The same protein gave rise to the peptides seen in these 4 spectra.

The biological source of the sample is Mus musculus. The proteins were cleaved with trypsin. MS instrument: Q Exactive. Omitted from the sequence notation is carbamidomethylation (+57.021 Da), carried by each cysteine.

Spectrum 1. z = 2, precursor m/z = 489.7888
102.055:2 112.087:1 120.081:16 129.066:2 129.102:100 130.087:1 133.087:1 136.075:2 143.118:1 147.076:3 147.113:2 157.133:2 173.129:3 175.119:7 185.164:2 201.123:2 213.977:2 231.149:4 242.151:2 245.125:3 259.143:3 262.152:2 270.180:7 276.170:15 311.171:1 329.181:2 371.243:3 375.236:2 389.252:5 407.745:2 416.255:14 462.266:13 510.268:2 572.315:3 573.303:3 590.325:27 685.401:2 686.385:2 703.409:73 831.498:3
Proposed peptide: FKLQSLSR (0.99)
Matched peaks:
ion	m/z
y1	175.119
y2	262.152
y3	375.236
y4	462.266
y5	590.325
y6	703.409
y7	831.498
y7^2	416.255
b2	276.170
b3	389.252
y2-NH3	245.125
y5-H2O	572.315
y5-NH3	573.303
y6-H2O	685.401
y6-NH3	686.385
y7-NH3^2	407.745
b2-NH3	259.143
b3-H2O	371.243
int. SL-CO	173.129
int. SL	201.123
int. LQ	242.151
int. LQS-H2O	311.171
int. LQS	329.181
immonium R-NH3	112.087
immonium F	120.081

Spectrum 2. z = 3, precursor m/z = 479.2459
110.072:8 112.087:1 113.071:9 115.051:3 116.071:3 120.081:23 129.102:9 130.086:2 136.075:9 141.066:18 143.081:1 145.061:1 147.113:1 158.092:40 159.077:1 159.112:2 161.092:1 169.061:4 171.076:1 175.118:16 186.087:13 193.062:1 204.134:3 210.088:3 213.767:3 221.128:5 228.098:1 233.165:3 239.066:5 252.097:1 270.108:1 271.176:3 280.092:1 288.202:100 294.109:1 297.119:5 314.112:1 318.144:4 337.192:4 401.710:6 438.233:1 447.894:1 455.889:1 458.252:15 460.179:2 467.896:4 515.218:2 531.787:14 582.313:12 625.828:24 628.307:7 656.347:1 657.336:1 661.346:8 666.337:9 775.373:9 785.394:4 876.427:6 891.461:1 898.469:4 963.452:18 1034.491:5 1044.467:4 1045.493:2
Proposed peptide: NASTFLERNDLR (0.99)
Matched peaks:
ion	m/z
y1	175.118
y2	288.202
y5^2	337.192
y6^2	401.710
y7^2	458.252
y8^2	531.787
y9^2	582.313
y10^2	625.828
y11^2	661.346
b2	186.087
y2-NH3	271.176
y5-NH3	656.347
y6-NH3	785.394
y7-NH3	898.469
b2-NH3	169.061
a2	158.092
int. AS-H2O	141.066
int. AS	159.077
int. ERND	515.218
immonium R-NH3	112.087
immonium F	120.081

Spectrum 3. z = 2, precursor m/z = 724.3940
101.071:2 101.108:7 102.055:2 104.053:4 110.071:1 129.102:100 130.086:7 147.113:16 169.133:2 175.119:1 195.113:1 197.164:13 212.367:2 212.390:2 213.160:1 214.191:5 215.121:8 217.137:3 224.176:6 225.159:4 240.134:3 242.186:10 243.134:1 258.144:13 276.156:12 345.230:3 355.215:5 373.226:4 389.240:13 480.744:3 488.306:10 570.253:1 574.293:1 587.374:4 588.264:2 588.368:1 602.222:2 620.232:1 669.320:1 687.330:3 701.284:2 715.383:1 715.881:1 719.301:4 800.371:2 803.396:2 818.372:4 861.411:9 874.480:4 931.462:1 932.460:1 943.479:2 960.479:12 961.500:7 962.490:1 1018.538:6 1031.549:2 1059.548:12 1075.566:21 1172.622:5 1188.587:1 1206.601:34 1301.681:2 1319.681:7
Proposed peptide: KIMGGSGTEVVLEK (0.99)
Matched peaks:
ion	m/z
y1	147.113
y2	276.156
y3	389.240
y4	488.306
y5	587.374
y8	874.480
y10	1018.538
y11	1075.566
y12	1206.601
y13	1319.681
b2	242.186
b3	373.226
b9	861.411
b10	960.479
b10^2	480.744
b11	1059.548
b12	1172.622
b13	1301.681
y1-H2O	129.102
y1-NH3	130.086
y2-H2O	258.144
y12-H2O	1188.587
b2-H2O	224.176
b2-NH3	225.159
b3-H2O	355.215
a1	101.108
a2	214.191
a3	345.230
a11	1031.549
parent-H2O^2	715.383
parent-NH3^2	715.881
int. VL	213.160
int. LE	243.134
immonium E	102.055
immonium M	104.053

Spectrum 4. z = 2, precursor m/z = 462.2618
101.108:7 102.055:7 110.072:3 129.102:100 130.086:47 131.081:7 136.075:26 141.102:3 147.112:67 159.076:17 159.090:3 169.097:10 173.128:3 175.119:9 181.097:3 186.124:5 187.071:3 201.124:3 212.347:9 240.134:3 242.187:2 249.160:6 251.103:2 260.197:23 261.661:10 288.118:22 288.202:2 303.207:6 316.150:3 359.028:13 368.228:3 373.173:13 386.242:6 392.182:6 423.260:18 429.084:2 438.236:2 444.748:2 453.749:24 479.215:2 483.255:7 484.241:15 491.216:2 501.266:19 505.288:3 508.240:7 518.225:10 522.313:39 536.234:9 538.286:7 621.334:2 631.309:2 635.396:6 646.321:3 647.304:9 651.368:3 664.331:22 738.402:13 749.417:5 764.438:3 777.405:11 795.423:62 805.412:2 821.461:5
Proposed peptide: KGSLDYLK (0.99)
Matched peaks:
ion	m/z
y1	147.112
y2	260.197
y3	423.260
y4	538.286
y5	651.368
y6	738.402
y7	795.423
b2	186.124
b4	386.242
b5	501.266
b6	664.331
b7	777.405
y1-H2O	129.102
y1-NH3	130.086
y2-H2O	242.187
b2-NH3	169.097
b4-H2O	368.228
b5-H2O	483.255
b5-NH3	484.241
b6-H2O	646.321
b6-NH3	647.304
a1	101.108
a7	749.417
parent-NH3^2	453.749
int. SL-CO	173.128
int. SL	201.124
int. SLD	316.150
int. GSLD	373.173
int. LDY	392.182
int. SLDY	479.215
immonium Y	136.075

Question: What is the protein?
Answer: Leucine zipper protein 1 (Luzp1, Q8R4U7).

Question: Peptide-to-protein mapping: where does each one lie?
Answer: FKLQSLSR (18-25), NASTFLERNDLR (231-242), KGSLDYLK (259-266), KIMGGSGTEVVLEK (768-781).

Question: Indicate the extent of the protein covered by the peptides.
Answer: The covered part amounts to 42 of 1068 residues (4%).